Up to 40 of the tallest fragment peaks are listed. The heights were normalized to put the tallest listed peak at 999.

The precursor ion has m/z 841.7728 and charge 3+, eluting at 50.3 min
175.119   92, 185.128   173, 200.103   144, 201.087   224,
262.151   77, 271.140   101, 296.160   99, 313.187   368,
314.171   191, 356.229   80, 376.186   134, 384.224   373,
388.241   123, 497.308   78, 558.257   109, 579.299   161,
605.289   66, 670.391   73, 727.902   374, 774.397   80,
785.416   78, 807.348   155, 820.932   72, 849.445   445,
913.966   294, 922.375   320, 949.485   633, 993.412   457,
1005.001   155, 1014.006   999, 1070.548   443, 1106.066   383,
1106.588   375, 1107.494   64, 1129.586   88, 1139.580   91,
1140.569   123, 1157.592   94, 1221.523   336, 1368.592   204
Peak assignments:
y(1) +R: 175.119
y(3) +GR: 388.241
y(10): 1157.592
y(10)(2+): 579.299
y(13)(2+) +LAI: 727.902
y(14)(2+) +D: 785.416
y(15)(2+) +A: 820.932
y(16)(2+) +G: 849.445
y(17)(2+) +E: 913.966
y(18)(2+) +A: 949.485
y(19)(2+) +E: 1014.006
y(20)(2+) +I: 1070.548
y(21)(2+) +A: 1106.066
b(2) +LA: 185.128
b(3) +Q: 313.187
b(4) +A: 384.224
b(5) +I: 497.308
y(10)-H2O: 1139.580
y(10)-NH3: 1140.569
y(19)-H2O(2+): 1005.001
b(3)-NH3: 296.160
a(4): 356.229
internal AQ: 200.103
internal EA: 201.087
internal AQA: 271.140
internal AIE: 314.171
Proposed peptide: LAQAIEAEGADLAIPVTLDEDGRR, probability 99%
Monoisotopic mass: 2522.2976 Da; Bond coverage: 13 of 23; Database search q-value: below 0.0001; Protein's organism: Cupriavidus necator; Measured neutral mass: 2522.297 Da

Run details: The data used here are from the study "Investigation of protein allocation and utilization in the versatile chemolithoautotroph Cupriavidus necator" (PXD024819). The biological material was derived from Cupriavidus necator H16. Conditions of this sample: strain: H16 (DSM 428); genome: GCA_000009285.2; material: whole cells; setting: chemostat steady state; medium: minimal medium, ammonium limitation (fructose carbon source); dilution rate: 0.20 per hour. The protease here was trypsin. The instrument in this experiment was Q Exactive HF; ions were fragmented by HCD.